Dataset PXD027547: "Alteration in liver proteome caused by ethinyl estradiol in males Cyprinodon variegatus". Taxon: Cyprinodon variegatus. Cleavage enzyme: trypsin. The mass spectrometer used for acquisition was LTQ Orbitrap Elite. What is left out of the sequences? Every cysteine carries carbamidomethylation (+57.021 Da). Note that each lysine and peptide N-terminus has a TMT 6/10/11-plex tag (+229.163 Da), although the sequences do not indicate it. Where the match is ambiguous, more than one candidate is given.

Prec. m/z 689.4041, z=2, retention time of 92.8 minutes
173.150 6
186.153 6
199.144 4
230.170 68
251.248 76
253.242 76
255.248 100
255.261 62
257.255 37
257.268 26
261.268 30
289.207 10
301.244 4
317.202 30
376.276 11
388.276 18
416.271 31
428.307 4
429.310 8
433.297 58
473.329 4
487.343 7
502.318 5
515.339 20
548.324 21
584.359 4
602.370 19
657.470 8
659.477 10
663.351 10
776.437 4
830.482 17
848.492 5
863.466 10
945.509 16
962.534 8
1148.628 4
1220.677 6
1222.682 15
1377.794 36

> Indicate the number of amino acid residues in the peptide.
The peptide is 9 residues long.

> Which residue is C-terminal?
K, lysine.

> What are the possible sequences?
SVVSLDN(+0.98)GK, 0.99

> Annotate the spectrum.
intact tag	230.170
a1+	289.207
b1+	317.202
y1+	376.276
a2+	388.276
b2+	416.271
y2+	433.297
a3+	487.343
b3+	515.339
y3+	548.324
b4-H2O+	584.359
b4+	602.370
y4+	663.351
y5+	776.437
b6+	830.482
y6+	863.466
b7+	945.509
y7+	962.534
parent+	1377.794

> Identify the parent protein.
Cellular retinoic acid-binding protein 1 (A0A3Q2CAK9), residues 84 to 92.

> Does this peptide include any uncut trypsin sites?
No.

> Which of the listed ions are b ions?
b1, b2, b3, b4, b6 and b7.

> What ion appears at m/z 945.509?
Assignment for m/z 945.509: b7+, i.e. the first 7 residues (SVVSLDN), charge 1+.